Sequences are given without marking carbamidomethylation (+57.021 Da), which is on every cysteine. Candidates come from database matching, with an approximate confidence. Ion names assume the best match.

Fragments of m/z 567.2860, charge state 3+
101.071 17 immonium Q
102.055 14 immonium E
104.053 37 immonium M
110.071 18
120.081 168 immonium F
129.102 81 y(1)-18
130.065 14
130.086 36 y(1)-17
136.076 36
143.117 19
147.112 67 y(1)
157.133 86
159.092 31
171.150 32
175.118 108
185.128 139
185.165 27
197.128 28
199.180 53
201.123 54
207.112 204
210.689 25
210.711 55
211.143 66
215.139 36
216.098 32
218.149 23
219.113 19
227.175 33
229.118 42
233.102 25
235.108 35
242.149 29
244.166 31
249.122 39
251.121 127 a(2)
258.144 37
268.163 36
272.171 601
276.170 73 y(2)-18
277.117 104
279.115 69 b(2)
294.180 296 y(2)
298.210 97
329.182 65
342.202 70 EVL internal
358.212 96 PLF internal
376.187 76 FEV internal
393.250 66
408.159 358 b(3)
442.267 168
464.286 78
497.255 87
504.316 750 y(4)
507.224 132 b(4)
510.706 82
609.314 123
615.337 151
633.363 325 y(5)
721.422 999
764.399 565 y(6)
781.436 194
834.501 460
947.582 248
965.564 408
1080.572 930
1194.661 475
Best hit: MFEVLTSQMEPLFK
ID confidence: near certain
Modifications: none
Calculated mass: 1698.8361 Da
Backbone bonds with an ion: 8 of 13
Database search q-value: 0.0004
From protein: Plastid triose phosphate isomerase (A6XGS7)
Protein positions: 173-186
Measured neutral mass: 1698.836 Da

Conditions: The sample was taken from Polytomella sp. SAG 198.80. Sample details: strain: SAG 198.80; material: cells; medium: HBP medium with butyrate (1 gC/L); time: exponential growth phase. The peptides result from digestion with trypsin. Instrument | Q Exactive HF.